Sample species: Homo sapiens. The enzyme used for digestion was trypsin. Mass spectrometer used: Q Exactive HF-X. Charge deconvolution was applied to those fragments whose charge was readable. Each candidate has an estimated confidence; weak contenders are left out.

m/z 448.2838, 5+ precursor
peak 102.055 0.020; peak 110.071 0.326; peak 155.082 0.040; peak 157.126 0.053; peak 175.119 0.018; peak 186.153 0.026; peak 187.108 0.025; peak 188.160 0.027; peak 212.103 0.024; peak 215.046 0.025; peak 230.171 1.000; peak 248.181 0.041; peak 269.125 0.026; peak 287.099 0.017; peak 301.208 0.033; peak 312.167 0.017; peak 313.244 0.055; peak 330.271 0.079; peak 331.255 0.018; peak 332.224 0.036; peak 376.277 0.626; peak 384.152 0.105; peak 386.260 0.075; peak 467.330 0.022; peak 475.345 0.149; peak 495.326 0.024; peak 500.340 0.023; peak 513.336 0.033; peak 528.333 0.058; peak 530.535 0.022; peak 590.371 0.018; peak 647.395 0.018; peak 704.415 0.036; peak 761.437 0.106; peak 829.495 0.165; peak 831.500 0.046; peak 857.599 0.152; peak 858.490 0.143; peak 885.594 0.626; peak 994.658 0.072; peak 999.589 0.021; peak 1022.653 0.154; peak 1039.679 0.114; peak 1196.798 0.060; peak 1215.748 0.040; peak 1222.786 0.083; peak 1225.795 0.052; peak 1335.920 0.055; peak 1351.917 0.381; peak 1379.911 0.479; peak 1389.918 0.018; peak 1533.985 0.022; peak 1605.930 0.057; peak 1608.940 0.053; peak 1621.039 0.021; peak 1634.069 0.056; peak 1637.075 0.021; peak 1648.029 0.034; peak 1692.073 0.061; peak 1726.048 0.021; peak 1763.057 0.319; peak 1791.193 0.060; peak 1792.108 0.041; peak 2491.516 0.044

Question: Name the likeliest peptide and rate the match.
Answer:
- (tmt)-ANIK(tmt)HK(tmt)PGGGDVK(tmt) (confident)

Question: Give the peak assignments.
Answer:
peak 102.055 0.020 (?); peak 110.071 0.326 (H immonium); peak 155.082 0.040 (PG internal); peak 157.126 0.053 (?); peak 175.119 0.018 (?); peak 186.153 0.026 (?); peak 187.108 0.025 (?); peak 188.160 0.027 (?); peak 212.103 0.024 (PGG internal); peak 215.046 0.025 (?); peak 230.171 1.000 (whole tag); peak 248.181 0.041 (?); peak 269.125 0.026 (PGGG internal); peak 287.099 0.017 (GGGD internal); peak 301.208 0.033 (b1); peak 312.167 0.017 (?); peak 313.244 0.055 (?); peak 330.271 0.079 (?); peak 331.255 0.018 (?); peak 332.224 0.036 (?); peak 376.277 0.626 (y1); peak 384.152 0.105 (PGGGD internal); peak 386.260 0.075 (?); peak 467.330 0.022 (K(tmt)H-CO internal); peak 475.345 0.149 (y2); peak 495.326 0.024 (K(tmt)H internal); peak 500.340 0.023 (a3); peak 513.336 0.033 (?); peak 528.333 0.058 (b3); peak 530.535 0.022 (?); peak 590.371 0.018 (y3); peak 647.395 0.018 (y4); peak 704.415 0.036 (y5); peak 761.437 0.106 (y6); peak 829.495 0.165 (?); peak 831.500 0.046 (?); peak 857.599 0.152 (a4); peak 858.490 0.143 (y7); peak 885.594 0.626 (b4); peak 994.658 0.072 (a5); peak 999.589 0.021 (?); peak 1022.653 0.154 (b5); peak 1039.679 0.114 (?); peak 1196.798 0.060 (?); peak 1215.748 0.040 (y8); peak 1222.786 0.083 (?); peak 1225.795 0.052 (?); peak 1335.920 0.055 (?); peak 1351.917 0.381 (a6); peak 1379.911 0.479 (b6); peak 1389.918 0.018 (?); peak 1533.985 0.022 (b8); peak 1605.930 0.057 (?); peak 1608.940 0.053 (?); peak 1621.039 0.021 (?); peak 1634.069 0.056 (?); peak 1637.075 0.021 (?); peak 1648.029 0.034 (b10); peak 1692.073 0.061 (?); peak 1726.048 0.021 (?); peak 1763.057 0.319 (b11); peak 1791.193 0.060 (?); peak 1792.108 0.041 (?); peak 2491.516 0.044 (?)

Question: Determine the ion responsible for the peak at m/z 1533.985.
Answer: Peak m/z 1533.985 -> b8: the first 8 residues (ANIKHKPG), charge 1+.

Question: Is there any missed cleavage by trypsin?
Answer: Yes; the enzyme missed 1, after K4.

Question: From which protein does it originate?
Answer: Microtubule-associated protein 4 (MAP4, P27816), residues 1043 to 1055.

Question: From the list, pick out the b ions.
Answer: b1, b3, b4, b5, b6, b8, b10 and b11.